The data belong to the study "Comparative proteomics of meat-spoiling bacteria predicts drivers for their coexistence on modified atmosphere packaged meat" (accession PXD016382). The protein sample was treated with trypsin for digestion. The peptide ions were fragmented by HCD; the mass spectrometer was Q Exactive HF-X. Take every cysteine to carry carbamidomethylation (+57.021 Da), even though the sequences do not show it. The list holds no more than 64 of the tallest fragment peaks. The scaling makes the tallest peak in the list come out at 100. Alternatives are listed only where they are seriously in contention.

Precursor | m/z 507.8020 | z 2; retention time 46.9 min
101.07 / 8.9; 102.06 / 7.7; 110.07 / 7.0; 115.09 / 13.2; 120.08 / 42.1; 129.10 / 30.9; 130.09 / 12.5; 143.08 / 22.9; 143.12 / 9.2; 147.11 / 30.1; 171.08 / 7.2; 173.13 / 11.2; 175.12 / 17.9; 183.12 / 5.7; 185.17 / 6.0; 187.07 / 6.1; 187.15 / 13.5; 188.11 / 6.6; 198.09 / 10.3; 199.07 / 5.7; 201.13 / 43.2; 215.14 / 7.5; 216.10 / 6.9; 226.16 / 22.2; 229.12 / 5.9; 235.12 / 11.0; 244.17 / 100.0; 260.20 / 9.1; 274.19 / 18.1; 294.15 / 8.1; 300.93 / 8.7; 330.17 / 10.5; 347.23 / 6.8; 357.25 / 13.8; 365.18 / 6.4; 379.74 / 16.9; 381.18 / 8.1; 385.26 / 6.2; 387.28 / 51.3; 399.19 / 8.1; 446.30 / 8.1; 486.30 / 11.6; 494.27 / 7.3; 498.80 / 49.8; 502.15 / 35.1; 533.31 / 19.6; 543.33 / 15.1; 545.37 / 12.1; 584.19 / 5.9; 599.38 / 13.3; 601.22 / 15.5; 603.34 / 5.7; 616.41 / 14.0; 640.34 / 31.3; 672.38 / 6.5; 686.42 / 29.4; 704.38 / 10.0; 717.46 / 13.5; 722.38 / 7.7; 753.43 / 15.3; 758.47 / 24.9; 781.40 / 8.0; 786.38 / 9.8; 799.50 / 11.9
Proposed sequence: QSLSLEIPK
Confidence in the match: 0.99
Alternatives: none found
Elemental formula: C45H79N11O15; Share of listed intensity explained: 43%; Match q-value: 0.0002; Protein: Cellulose synthase (CKN69_04575, A0A7Z8CZB3); Location: 110-118; Organism: Carnobacterium divergens; Neutral mass: 1013.589 Da; Order taken from the database: Q1-S2
Peak annotations: 101.07 = a1, 102.06 = E immonium, 129.10 = y1-18, 130.09 = y1-17, 147.11 = y1, 188.11 = a2, 198.09 = b2-18, 199.07 = b2-17, 216.10 = b2, 226.16 = y2-18, 244.17 = y2, 330.17 = internal SLE, 357.25 = y3, 399.19 = b4-17, 486.30 = y4, 498.80 = parent-18^2, 599.38 = y5, 640.34 = b6-18, 686.42 = y6, 753.43 = b7-18, 799.50 = y7
Likely also present: IRDAFTFEGTPIR (3+), giving 175.12 = y1, 385.26 = y3, 543.33 = y5, 603.34 = b5, 704.38 = b6